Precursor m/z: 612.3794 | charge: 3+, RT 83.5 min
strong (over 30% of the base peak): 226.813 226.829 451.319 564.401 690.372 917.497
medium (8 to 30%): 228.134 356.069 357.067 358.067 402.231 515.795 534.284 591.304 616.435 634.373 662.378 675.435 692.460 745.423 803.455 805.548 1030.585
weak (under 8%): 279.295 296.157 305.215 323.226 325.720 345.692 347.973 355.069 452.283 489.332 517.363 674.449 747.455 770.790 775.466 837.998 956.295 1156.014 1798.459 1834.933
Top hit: [TMTpro]-NDGVINLIQIK[TMTpro] - very strong
Modifications: a TMTpro tag on the N-terminus and a TMTpro tag on K11
Molecular formula: C70[13C]14H145N17[15N]4O23
Calculated monoisotopic mass: 1834.1173 Da
Explained intensity: 64%
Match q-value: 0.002
Protein match: Putative pilus assembly transmembrane protein (PilQ, Q6MRH2)
Position in protein: 255-265
Taxon: Bdellovibrio bacteriovorus
Termini: one end was not made by the enzyme
Residues the ladder does not order: N1-D2
Matched peaks: 690.372 b4; 451.319 y1; 917.497 b6; 564.401 y2; 591.304 b3; 803.455 b5; 228.134 int IN; 692.460 y3; 675.435 y3-NH3; 662.378 a4; 1030.585 b7; 805.548 y4; 534.284 b2; 305.215 cleaved tag; 674.449 y3-H2O; 775.466 a5

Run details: Digestion of the proteins employed trypsin. Acquired on Orbitrap Fusion Lumos.